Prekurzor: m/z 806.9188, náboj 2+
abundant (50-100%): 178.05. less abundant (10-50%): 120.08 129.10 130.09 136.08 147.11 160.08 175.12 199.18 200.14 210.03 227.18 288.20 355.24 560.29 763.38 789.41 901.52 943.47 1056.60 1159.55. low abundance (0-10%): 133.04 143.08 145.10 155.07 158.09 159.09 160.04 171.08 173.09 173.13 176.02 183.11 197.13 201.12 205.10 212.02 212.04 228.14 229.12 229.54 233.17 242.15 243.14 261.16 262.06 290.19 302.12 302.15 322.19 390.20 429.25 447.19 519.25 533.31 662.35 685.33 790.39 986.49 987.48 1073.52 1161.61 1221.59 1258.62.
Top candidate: IIQVTDGSHEWTVK
Estimated confidence: almost certain
Molecular formula: C72H113N19O23 | Theoretical neutral mass: 1611.8257 Da | Bonds covered: 7 of 13 | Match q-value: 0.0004 | Precursor neutral mass: 1611.823 Da | Termini: one end was not made by the enzyme | Order not fixed by the main ion series: T5-D6, G7-H9, W11-V13
What each peak is:
m/z 129.10: y1-H2O
m/z 130.09: y1-NH3
m/z 147.11: y1
m/z 159.09: imm. W
m/z 199.18: a2
m/z 227.18: b2
m/z 355.24: b3
m/z 533.31: y4
m/z 662.35: y5
m/z 685.33: y12-NH3 2+
m/z 943.47: y8
m/z 1159.55: y10
m/z 1258.62: y11

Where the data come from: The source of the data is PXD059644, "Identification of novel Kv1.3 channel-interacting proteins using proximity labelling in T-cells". The specimen is from Homo sapiens. Experimental condition: strain: Jurkat clone E6-1; material: cells; medium: RPMI-1640 with 10% FBS. Digest: trypsin. The spectra were recorded on Q Exactive. Fragments with a clear isotope pattern were recalculated as singly charged ions.